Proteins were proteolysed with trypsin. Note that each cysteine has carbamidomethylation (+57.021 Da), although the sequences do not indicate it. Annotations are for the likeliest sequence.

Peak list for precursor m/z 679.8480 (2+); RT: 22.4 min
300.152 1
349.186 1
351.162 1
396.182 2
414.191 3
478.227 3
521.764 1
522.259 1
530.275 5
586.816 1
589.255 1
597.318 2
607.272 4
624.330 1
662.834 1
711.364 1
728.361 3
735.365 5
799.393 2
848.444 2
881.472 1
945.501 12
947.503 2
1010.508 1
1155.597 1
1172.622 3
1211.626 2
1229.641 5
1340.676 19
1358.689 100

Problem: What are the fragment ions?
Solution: 349.186 y3 +MAK; 478.227 y4 +E; 607.272 y5 +E; 735.365 y6 +K; 848.444 y7 +I; 945.501 y8 +P; 530.275 y9++ +N; 1172.622 y10 +L; 586.816 y10++; 1229.641 y11 +G; 300.152 b3 +EGL; 414.191 b4 +N; 624.330 b6 +PI; 881.472 b8 +KE; 1010.508 b9 +E; 589.255 y5-H2O; 521.764 y9-NH3++; 1155.597 y10-NH3; 1211.626 y11-H2O; 396.182 b4-H2O; 1358.689 prec; 597.318 int PIKEE; 728.361 int PIKEEM

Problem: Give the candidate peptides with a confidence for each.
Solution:
* EGLNPIKEEMAK - secure, 99%